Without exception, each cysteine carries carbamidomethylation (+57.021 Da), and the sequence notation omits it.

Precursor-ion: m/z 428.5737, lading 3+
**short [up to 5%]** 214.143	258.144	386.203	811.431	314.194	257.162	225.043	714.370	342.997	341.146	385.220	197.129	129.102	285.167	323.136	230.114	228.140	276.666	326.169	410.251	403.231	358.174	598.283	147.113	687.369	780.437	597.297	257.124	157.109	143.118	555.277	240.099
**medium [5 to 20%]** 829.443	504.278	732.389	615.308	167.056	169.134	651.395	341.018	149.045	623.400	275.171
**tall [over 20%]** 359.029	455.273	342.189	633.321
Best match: RQGLPVETQQK
Chance of being right: 99%
Competing matches: nothing close
Formula: C54H94N18O18 | Mass error: -0.1 ppm | Share of listed intensity explained: 62% | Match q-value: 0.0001 | Order not fixed by the main ion series: R1-Q2
Fragment annotation: 129.10 [y(1)-H2O], 147.11 [y(1)], 169.13 [int. PV-CO], 197.13 [int. PV], 228.14 [b(4)^2+], 230.11 [int. TQ], 257.12 [int. QQ], 257.16 [y(2)-H2O], 258.14 [y(2)-NH3], 275.17 [y(2)], 276.67 [b(5)^2+], 285.17 [b(2)], 314.19 [a(3)], 326.17 [int. PVE], 342.19 [b(3)], 358.17 [int. TQQ], 385.22 [y(3)-H2O], 386.20 [y(3)-NH3], 403.23 [y(3)], 455.27 [b(4)], 504.28 [y(4)], 555.28 [int. PVETQ], 615.31 [y(5)-H2O], 623.40 [a(6)], 633.32 [y(5)], 651.40 [b(6)], 732.39 [y(6)], 780.44 [b(7)], 811.43 [y(7)-H2O], 829.44 [y(7)]

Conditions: Organisms in this study: Spodoptera frugiperda and Trichoplusia ni. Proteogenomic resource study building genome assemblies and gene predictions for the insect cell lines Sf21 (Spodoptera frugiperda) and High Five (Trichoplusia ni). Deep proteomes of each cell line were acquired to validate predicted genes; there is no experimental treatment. Experimental condition: strain: High Five; material: cells; extract: tryptic peptides, high pH reversed-phase prefractionated; method: MaxQuant Andromeda peak list, HCD FTMS. Digestion was done with trypsin. The software merged each recognised isotope cluster into one peak at charge 1.